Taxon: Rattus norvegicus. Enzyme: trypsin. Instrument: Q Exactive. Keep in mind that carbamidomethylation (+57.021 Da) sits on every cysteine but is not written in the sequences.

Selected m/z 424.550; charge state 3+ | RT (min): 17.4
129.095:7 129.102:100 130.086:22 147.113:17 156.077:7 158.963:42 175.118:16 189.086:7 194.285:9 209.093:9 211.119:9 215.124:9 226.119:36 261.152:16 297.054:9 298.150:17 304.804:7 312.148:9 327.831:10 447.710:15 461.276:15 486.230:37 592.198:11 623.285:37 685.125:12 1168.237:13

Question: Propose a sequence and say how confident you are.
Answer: {"AREEHTSTVNK": 0.99}

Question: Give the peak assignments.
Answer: y1-H2O 129.102, y1-NH3 130.086, y1 147.113, b2-NH3 211.119, y2 261.152, b5^2 312.148, b8-H2O^2 447.710, y4 461.276, b4 486.230, b5 623.285